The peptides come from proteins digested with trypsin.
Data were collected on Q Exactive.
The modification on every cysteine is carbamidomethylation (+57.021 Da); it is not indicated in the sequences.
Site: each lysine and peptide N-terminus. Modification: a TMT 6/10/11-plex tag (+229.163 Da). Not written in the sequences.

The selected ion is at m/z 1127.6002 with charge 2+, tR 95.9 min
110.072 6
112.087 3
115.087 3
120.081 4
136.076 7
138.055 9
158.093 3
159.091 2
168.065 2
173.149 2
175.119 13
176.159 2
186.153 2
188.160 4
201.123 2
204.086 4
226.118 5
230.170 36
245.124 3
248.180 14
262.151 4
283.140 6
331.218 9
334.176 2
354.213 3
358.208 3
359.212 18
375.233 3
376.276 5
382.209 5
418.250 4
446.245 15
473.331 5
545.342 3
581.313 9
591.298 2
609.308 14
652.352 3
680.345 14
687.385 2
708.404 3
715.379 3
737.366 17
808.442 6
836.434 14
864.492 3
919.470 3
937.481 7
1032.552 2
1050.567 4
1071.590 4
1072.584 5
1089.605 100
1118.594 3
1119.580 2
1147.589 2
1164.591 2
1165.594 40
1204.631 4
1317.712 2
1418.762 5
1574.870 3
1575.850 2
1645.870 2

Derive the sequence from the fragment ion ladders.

Given a precursor m/z of 1127.6002 and a charge of 2+, the neutral mass equals 2253.186 Da.

y-ion ladder, read starting at the C-terminus, from H2O plus a proton (19.018):
y1 175.119: +156.101 = R
y2 262.151: +87.032 = S
y3 375.233: +113.082 = L/I
y5 545.342: +170.109 = tentatively A + V, or G + L/I, order unknown
y6 708.404: +163.062 = Y
y? 864.492: +156.088 = tentatively R, or G + V, order unknown
y? 1089.605: +225.113 = tentatively P + Q, order unknown
y? 1204.631: +115.026 = D
y? 1317.712: +113.081 = L/I
y? 1418.762: +101.050 = T
End of the y ladder to MH+: 835.43 = unidentified residues

With a proton (1.007) as the starting point, the b ladder from the N-terminus reads:
b1 359.212: +358.205 = E with the terminal +229.16
b2 446.245: +87.033 = S
b3 609.308: +163.063 = Y
b4 680.345: +71.037 = A
b5 737.366: +57.021 = G
b6 836.434: +99.068 = V
b7 937.481: +101.047 = T
b8 1050.567: +113.086 = L/I
b9 1165.594: +115.027 = D

The steps fix ESYAGVTLD[225.113][156.088]Y[170.109]LSR, where a mass stands for residues that they leave open. Any L could be I.

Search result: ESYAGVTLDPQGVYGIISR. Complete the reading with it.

225.113 = PQ (calculated 225.111)
156.088 = GV (calculated 156.090)
170.109 = GI (calculated 170.106)
Whole peptide: calculated 2253.184 Da, measured 2253.186.

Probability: 0.99
Ions assigned:
R-NH3 immonium: 112.087
Y immonium: 136.076
y1-NH3: 158.093
y1: 175.119
internal-VT: 201.123
internal-PQ: 226.118
intact tag: 230.170
y2-NH3: 245.124
y2: 262.151
internal-PQG: 283.140
a1: 331.218
internal-YGI: 334.176
y3-NH3: 358.208
b1: 359.212
y3: 375.233
internal-PQGV: 382.209
a2: 418.250
b2: 446.245
y5: 545.342
a3: 581.313
b3-H2O: 591.298
b3: 609.308
a4: 652.352
b4: 680.345
y6: 708.404
b5: 737.366
a6: 808.442
b6: 836.434
y8: 864.492
b7-H2O: 919.470
b7: 937.481
b8-H2O: 1032.552
b8: 1050.567
y10-H2O: 1071.590
y10-NH3: 1072.584
y10: 1089.605
precursor-H2O++: 1118.594
b9-H2O: 1147.589
b9: 1165.594
y11: 1204.631
y12: 1317.712
y13: 1418.762